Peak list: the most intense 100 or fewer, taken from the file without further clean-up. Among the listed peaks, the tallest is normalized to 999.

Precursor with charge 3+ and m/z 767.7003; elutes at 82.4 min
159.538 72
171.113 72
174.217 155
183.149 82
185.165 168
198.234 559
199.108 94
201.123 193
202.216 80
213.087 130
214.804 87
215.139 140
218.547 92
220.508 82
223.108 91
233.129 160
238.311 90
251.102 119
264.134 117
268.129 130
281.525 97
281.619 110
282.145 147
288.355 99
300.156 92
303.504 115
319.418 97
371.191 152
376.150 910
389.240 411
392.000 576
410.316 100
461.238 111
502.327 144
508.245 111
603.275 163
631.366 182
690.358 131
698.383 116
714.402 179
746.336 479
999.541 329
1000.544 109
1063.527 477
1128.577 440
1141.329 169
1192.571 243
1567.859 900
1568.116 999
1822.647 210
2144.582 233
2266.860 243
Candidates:
- YSPTTAPYDIEGDIM[+15.9949]ELLEK (0.90)
Mods: oxidation on M15; Theoretical neutral mass: 2300.0770 Da; Mass error: +0.9 ppm; Share of listed intensity explained: 25%; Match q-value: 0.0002; Measured neutral mass: 2300.079 Da
Ion assignments: 1063.527 is y9, 1128.577 is y10-CH4SO, 389.240 is y3, 999.541 is y9-CH4SO, 1192.571 is y10, 631.366 is y5, 714.402 is y6-CH4SO, 603.275 is b6-H2O, 502.327 is y4, 251.102 is b2, 1000.544 is y9-CH4SO isotope, 223.108 is a2

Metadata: Organism of origin: Schistosoma mansoni. Conditions of this sample: material: esophageal fragment; time: adult, 45 days after mouse infection. Protein digestion was performed with trypsin.